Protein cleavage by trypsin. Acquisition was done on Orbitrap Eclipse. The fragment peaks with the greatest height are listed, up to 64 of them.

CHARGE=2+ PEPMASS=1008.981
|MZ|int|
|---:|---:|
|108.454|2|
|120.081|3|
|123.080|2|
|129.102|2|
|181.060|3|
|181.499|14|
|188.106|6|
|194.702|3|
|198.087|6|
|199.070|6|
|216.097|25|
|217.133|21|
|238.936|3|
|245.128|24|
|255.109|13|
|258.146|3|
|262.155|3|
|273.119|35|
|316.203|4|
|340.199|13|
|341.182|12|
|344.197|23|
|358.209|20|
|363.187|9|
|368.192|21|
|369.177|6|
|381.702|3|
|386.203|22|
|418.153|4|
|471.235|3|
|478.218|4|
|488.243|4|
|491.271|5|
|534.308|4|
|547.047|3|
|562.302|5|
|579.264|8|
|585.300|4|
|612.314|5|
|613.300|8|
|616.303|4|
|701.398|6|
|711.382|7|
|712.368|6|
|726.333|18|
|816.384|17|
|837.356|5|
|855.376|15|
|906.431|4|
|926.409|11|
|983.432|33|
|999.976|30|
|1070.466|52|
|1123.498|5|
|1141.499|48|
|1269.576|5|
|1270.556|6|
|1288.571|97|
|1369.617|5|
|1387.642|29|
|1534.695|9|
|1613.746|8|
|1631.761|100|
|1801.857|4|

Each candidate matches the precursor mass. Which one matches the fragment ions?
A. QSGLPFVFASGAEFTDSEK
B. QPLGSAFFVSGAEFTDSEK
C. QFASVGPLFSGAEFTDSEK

A
Looking at matched b and y ions, we get 18 for A, 9 for B and 8 for C.

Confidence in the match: very strong
Peak annotations:
  363.187 y3
  478.218 y4
  579.264 y5
  726.333 y6
  855.376 y7
  926.409 y8
  983.432 y9
  1070.466 y10
  1141.499 y11
  1288.571 y12
  1387.642 y13
  1534.695 y14
  1631.761 y15
  816.384 y15 2+
  1801.857 y17
  216.097 b2
  273.119 b3
  386.203 b4
  129.102 y1-H2O
  258.146 y2-H2O
  837.356 y7-H2O
  1123.498 y11-H2O
  1270.556 y12-H2O
  1369.617 y13-H2O
  1613.746 y15-H2O
  198.087 b2-H2O
  199.070 b2-NH3
  255.109 b3-H2O
  368.192 b4-H2O
  369.177 b4-NH3
  612.314 b6-H2O
  613.300 b6-NH3
  711.382 b7-H2O
  712.368 b7-NH3
  188.106 a2
  245.128 a3
  358.209 a4
  999.976 prec-H2O 2+
  344.197 int PFV
  562.302 int PFVFA
  120.081 immonium F